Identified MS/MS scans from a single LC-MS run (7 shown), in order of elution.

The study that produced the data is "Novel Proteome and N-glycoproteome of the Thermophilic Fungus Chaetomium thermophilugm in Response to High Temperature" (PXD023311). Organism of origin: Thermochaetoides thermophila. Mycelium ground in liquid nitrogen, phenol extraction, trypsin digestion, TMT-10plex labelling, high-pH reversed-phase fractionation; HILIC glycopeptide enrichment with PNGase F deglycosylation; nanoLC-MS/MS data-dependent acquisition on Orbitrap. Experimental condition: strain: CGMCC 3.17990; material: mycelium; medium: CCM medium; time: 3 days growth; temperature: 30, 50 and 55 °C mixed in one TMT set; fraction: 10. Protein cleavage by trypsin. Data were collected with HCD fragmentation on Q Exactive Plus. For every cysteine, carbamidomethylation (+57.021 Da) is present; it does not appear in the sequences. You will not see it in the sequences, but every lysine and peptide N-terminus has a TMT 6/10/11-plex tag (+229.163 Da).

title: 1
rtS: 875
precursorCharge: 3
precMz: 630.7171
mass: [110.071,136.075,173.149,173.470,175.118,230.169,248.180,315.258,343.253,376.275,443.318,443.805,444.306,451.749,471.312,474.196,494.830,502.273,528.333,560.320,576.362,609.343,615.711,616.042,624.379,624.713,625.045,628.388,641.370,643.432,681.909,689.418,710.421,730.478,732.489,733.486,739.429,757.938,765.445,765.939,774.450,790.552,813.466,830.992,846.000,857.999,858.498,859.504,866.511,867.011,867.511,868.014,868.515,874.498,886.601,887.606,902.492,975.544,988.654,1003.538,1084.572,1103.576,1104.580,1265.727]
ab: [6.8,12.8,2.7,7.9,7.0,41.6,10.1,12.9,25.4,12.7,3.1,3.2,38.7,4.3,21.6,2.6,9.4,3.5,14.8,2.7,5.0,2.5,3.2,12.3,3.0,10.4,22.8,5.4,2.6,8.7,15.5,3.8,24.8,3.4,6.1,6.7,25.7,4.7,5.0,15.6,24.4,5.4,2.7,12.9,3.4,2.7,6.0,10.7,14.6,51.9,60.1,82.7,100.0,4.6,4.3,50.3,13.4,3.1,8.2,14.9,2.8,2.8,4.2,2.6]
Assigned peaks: 376.275 y1+, 790.552 y3+, 887.606 y4+, 444.306 y4++, 988.654 y5+, 494.830 y5++, 576.362 y6++, 681.909 y8++, 710.421 y9++, 774.450 y10++, 343.253 b1+, 471.312 b2+, 528.333 b3+, 739.429 b5+, 902.492 b6+, 1003.538 b7+, 757.938 b10++, 624.379 y7-H2O++, 765.445 y10-H2O++, 765.939 y10-NH3++, 315.258 a1+, 443.318 a2+, 874.498 a6+, 975.544 a7+, 624.713 precursor-H2O+++, 625.045 precursor-NH3+++, 136.075 imm(Y), 230.169 whole tag
Peptide matches: {"IQGPNYTPGKK": "99%"}

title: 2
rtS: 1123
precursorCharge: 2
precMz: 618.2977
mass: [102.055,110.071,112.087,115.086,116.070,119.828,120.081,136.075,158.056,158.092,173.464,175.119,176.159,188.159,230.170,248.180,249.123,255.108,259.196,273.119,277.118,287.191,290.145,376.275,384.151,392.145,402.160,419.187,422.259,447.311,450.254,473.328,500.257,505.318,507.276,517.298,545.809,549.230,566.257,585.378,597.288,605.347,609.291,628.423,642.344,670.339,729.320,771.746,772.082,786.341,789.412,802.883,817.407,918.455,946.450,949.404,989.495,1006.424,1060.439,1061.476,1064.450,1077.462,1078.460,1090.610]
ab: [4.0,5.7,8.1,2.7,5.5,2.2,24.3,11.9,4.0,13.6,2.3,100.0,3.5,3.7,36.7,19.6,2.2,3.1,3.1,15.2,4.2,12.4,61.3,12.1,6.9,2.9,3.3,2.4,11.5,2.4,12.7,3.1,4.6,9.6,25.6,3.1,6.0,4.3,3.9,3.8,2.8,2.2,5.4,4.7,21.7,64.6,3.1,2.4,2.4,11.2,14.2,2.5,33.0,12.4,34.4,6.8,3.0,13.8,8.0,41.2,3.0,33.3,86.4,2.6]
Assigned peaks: 175.119 y1+, 290.145 y2+, 419.187 y3+, 566.257 y4+, 729.320 y5+, 786.341 y6+, 949.404 y7+, 287.191 b1+, 450.254 b2+, 507.276 b3+, 670.339 b4+, 817.407 b5+, 946.450 b6+, 1061.476 b7+, 158.092 y1-NH3+, 273.119 y2-NH3+, 402.160 y3-NH3+, 549.230 y4-NH3+, 259.196 a1+, 422.259 a2+, 642.344 a4+, 789.412 a5+, 918.455 a6+, 609.291 precursor-H2O++, 249.123 internal-FE-CO, 277.118 internal-FE, 392.145 internal-FED, 102.055 imm(E), 112.087 imm(R-NH3), 120.081 imm(F), 136.075 imm(Y), 230.170 whole tag
Peptide matches: {"GYGYFEDR": "99%"}

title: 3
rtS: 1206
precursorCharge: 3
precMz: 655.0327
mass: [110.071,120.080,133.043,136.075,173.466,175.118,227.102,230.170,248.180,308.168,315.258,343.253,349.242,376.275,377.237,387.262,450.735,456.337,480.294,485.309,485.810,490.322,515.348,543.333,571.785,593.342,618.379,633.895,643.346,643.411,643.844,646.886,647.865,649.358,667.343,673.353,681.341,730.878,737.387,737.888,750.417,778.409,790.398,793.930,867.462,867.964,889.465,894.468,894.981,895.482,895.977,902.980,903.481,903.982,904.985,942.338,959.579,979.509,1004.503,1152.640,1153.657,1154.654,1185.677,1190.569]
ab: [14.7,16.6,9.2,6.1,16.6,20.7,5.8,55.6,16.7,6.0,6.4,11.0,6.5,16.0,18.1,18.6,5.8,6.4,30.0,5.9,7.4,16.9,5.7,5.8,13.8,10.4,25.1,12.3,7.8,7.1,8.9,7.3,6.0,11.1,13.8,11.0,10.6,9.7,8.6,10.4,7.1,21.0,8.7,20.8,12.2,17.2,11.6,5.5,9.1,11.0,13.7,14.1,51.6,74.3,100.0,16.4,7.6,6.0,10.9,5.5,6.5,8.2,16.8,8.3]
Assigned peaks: 175.118 y1+, 387.262 y4++, 959.579 y6+, 480.294 y6++, 1185.677 y8+, 593.342 y8++, 673.353 y9++, 737.387 y10++, 793.930 y11++, 377.237 b1+, 490.322 b2+, 618.379 b3+, 778.409 b4+, 1004.503 b6+, 1190.569 b8+, 894.981 b11++, 515.348 y2-NH3+, 643.411 y3-NH3+, 349.242 a1+, 750.417 a4+, 649.358 precursor-NH3+++, 120.080 imm(F), 133.043 imm(C(cam)), 230.170 whole tag, 737.888 y10++ isotope, 895.482 b11++ isotope, 895.977 b11++ 2nd isotope
Peptide matches: {"FLQCPEGELQKR": "99%"}

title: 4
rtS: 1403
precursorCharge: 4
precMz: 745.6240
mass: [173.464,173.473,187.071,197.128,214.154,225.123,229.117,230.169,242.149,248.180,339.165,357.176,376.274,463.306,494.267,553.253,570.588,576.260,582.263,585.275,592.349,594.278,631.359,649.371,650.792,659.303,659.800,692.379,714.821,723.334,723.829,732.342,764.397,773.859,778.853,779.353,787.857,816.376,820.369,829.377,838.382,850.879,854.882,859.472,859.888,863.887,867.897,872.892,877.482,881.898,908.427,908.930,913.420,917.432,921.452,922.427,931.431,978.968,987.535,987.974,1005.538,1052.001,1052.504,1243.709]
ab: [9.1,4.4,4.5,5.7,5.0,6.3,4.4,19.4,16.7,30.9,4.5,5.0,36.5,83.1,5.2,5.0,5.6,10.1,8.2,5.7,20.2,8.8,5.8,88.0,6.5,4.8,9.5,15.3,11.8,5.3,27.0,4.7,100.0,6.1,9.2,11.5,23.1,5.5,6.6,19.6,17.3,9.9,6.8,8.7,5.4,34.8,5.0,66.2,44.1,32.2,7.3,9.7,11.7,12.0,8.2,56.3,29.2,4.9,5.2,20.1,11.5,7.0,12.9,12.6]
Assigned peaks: 376.274 y1+, 463.306 y2+, 592.349 y3+, 649.371 y4+, 764.397 y5+, 877.482 y6+, 1005.538 y7+, 921.452 b6+, 594.278 b8++, 659.800 b9++, 723.829 b10++, 787.857 b11++, 838.382 b12++, 881.898 b13++, 931.431 b14++, 987.974 b15++, 1052.001 b16++, 631.359 y4-H2O+, 859.472 y6-H2O+, 987.535 y7-H2O+, 494.267 y7-H2O++, 585.275 b8-H2O++, 650.792 b9-H2O++, 714.821 b10-H2O++, 778.853 b11-H2O++, 829.377 b12-H2O++, 872.892 b13-H2O++, 922.427 b14-H2O++, 978.968 b15-H2O++, 187.071 internal-GE, 214.154 internal-IQ-CO, 229.117 internal-DL, 242.149 internal-IQ, 357.176 internal-QLD, 230.169 whole tag, 779.353 b11-H2O++ isotope, 1052.504 b16++ isotope
Peptide matches: {"EGNDLYHEMQQTSVIQLDGESK": "99%"}

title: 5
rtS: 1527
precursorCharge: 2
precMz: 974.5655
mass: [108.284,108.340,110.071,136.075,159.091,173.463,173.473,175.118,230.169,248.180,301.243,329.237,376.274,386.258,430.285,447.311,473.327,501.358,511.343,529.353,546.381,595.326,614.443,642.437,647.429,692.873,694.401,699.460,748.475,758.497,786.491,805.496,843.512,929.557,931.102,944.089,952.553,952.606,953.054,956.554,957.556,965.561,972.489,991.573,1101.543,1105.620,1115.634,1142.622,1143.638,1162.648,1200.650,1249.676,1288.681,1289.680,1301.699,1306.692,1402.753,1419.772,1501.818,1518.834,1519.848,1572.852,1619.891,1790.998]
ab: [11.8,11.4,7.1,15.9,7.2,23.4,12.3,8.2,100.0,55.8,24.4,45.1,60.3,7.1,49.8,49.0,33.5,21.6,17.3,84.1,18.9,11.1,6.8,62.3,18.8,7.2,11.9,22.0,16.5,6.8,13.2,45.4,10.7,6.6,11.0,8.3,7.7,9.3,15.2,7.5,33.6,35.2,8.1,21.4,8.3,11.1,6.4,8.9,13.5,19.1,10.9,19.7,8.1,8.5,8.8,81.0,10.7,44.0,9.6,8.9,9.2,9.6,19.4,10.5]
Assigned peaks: 376.274 y1+, 447.311 y2+, 546.381 y3+, 647.429 y4+, 748.475 y5+, 805.496 y6+, 991.573 y7+, 1105.620 y8+, 1162.648 y9+, 1249.676 y10+, 1306.692 y11+, 1419.772 y12+, 1518.834 y13+, 1619.891 y14+, 329.237 b1+, 430.285 b2+, 529.353 b3+, 642.437 b4+, 699.460 b5+, 786.491 b6+, 843.512 b7+, 957.556 b8+, 1143.638 b9+, 1200.650 b10+, 1301.699 b11+, 1402.753 b12+, 1501.818 b13+, 1572.852 b14+, 1288.681 y11-H2O+, 511.343 b3-H2O+, 301.243 a1+, 501.358 a3+, 614.443 a4+, 758.497 a6+, 929.557 a8+, 1115.634 a9+, 965.561 precursor-H2O++, 159.091 imm(W), 230.169 whole tag, 1289.680 y11-H2O+ isotope, 1519.848 y13+ isotope
Peptide matches: {"VTVIGSGNWGTTVAK": "99%"}

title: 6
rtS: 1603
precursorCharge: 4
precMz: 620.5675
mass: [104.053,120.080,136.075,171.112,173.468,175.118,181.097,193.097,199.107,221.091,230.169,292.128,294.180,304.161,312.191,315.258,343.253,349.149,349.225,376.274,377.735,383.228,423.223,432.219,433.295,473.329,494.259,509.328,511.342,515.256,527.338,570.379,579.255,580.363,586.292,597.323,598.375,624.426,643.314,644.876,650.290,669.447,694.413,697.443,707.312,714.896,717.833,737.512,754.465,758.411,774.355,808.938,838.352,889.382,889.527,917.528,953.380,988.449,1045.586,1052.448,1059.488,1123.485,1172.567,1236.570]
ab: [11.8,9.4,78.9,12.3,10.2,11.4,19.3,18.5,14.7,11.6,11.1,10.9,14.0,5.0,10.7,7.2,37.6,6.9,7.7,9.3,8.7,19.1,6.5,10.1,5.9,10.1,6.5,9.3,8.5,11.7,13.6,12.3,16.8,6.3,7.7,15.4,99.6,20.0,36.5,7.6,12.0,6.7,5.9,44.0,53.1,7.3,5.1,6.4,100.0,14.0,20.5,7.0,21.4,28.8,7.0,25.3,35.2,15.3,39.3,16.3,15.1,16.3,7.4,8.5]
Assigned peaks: 175.118 y1+, 304.161 y2+, 432.219 y3+, 579.255 y4+, 650.290 y5+, 707.312 y6+, 838.352 y7+, 953.380 y8+, 1052.448 y9+, 1123.485 y10+, 1236.570 y11+, 717.833 y13++, 343.253 b1+, 527.338 b3+, 598.375 b4+, 697.443 b5+, 754.465 b6+, 917.528 b7+, 1045.586 b8+, 515.256 y4-CH4SO+, 586.292 y5-CH4SO+, 643.314 y6-CH4SO+, 774.355 y7-CH4SO+, 889.382 y8-CH4SO+, 988.449 y9-CH4SO+, 1059.488 y10-CH4SO+, 1172.567 y11-CH4SO+, 509.328 b3-H2O+, 580.363 b4-H2O+, 315.258 a1+, 570.379 a4+, 669.447 a5+, 889.527 a7+, 171.112 internal-AV, 181.097 internal-PT-H2O, 193.097 internal-GY-CO, 199.107 internal-PT, 221.091 internal-GY, 292.128 internal-YQ, 294.180 internal-PTL-H2O, 312.191 internal-PTL, 349.149 internal-GYQ, 383.228 internal-PTLA, 597.323 internal-PTLAVD, 104.053 imm(M), 136.075 imm(Y), 230.169 whole tag
Peptide matches: {"IPSAVGYQPTLAVDMGAM[Oxidation]QER": "99%"}

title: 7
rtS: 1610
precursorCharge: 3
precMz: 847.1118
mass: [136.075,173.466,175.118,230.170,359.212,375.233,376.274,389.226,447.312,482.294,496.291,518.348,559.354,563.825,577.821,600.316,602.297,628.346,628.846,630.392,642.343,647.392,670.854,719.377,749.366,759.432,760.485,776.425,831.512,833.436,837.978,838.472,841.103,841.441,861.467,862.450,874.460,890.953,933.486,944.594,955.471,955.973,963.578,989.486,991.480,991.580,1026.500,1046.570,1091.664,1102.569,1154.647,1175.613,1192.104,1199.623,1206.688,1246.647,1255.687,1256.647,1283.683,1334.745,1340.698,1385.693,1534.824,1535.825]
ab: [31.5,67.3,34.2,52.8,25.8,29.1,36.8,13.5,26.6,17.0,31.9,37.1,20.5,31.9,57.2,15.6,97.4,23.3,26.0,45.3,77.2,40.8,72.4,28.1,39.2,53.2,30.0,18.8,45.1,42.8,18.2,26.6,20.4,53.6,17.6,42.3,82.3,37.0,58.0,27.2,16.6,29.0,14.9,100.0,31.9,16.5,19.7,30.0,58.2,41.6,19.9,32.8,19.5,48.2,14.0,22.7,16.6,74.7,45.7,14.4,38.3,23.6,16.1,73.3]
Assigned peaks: 175.118 y1+, 375.233 y3+, 559.354 y5+, 630.392 y6+, 759.432 y7+, 874.460 y8+, 989.486 y9+, 1102.569 y10+, 1199.623 y11+, 600.316 y11++, 1256.647 y12+, 1385.693 y13+, 389.226 b4++, 991.580 b6+, 496.291 b6++, 1154.647 b7+, 577.821 b7++, 1283.683 b8+, 642.343 b8++, 1340.698 b9+, 670.854 b9++, 719.377 b10++, 833.436 b12++, 890.953 b13++, 955.471 b14++, 1026.500 b16++, 861.467 b5-NH3+, 963.578 a6+, 1255.687 a8+, 841.103 precursor-H2O+++, 841.441 precursor-NH3+++, 136.075 imm(Y), 230.170 whole tag, 955.973 b14++ isotope
Peptide matches: {"YRVETLYEGPLDDEAAISIR": "99%"}